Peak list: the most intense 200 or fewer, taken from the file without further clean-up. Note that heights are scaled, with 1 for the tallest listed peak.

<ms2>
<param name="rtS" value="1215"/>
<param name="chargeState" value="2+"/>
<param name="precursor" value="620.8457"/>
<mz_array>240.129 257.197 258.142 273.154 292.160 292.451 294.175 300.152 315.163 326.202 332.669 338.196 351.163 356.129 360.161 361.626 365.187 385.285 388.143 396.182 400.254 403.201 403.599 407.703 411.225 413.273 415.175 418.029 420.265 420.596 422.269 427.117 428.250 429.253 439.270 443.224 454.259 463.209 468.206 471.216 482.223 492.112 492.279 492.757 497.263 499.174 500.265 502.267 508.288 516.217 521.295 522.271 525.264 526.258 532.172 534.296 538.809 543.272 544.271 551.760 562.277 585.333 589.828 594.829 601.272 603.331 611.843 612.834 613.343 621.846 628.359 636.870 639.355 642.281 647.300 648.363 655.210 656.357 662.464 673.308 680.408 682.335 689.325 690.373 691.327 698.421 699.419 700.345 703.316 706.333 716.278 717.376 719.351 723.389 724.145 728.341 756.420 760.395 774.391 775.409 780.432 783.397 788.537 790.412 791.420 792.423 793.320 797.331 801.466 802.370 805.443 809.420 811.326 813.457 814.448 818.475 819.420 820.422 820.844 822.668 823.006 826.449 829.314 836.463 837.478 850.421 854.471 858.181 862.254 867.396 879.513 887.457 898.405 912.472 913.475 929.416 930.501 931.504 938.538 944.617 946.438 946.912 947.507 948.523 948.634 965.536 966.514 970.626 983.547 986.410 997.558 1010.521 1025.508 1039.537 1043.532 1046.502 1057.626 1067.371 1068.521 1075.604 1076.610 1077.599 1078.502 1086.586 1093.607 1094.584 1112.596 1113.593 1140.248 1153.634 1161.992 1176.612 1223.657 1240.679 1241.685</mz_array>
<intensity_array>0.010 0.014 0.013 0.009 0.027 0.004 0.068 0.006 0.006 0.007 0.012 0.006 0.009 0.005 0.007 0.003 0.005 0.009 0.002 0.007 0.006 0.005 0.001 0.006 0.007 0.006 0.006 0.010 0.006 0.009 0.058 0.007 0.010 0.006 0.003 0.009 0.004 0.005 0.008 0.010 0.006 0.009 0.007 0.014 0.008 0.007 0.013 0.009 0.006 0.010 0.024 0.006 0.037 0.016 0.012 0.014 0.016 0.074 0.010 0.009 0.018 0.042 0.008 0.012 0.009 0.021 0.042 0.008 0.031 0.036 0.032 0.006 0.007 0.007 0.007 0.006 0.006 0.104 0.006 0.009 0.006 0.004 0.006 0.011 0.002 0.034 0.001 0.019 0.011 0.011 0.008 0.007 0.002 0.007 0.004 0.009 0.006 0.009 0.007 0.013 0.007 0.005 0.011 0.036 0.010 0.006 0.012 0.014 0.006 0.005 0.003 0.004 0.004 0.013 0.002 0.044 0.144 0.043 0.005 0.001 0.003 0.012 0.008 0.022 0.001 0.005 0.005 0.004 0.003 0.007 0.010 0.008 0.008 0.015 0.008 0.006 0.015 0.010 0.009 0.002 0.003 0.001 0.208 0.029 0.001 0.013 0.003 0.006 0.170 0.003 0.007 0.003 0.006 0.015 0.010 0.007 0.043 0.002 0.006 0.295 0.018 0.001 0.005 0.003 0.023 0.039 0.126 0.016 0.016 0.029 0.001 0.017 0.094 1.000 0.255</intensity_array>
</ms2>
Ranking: {"KEGLDIYKKF": "firm"}
Modified residues: none | Formula: C59H93N13O16 | Theoretical neutral mass: 1239.6863 Da | Precursor mass error: -7.6 ppm | Explained intensity: 70% | Backbone bonds with an ion: 9 of 9 | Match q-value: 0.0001 | Source protein: Phosphatidylinositol-binding clathrin assembly protein (PICALM, Q13492) | Protein positions: 231-240 | Protein's organism: Homo sapiens | Residues the ladder does not order: none
Marked peaks: parent 1240.679, b9 1075.604, parent 13C 1241.685, b8 947.507, y8 983.547, b7 819.420, y9 1112.596, b6 656.357, b5 543.272, y2 294.175, y3 422.269, b7 13C 820.422, parent-18^2+ 611.843, y4 585.333, y9-18 1094.584, b5-18 525.264, y5 698.421, a6 628.359, b8 13C 948.523, internal YK 292.160, b9 13C 1076.610, b5-17 526.258, y9 13C 1113.593, b8-17 930.501, internal KK 257.197, b2 258.142, y6 813.457, y8-18 965.536, b5 13C 544.271, b8-17 13C 931.504, a7 791.420, b2-18 240.129, b4 428.250, b4-17 411.225, y8^2+ 492.279, b3 315.163, internal EGL 300.152, a7 13C 792.423, a4 400.254, internal EGLD 415.175, y8-17 966.514, y6 13C 814.448, b9 13C2 1077.599, y5 13C 699.419

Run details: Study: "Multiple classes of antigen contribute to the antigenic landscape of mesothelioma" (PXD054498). The sample comes from Homo sapiens. No protease was added before measurement. MS used: Bruker Daltonics timsTOF series.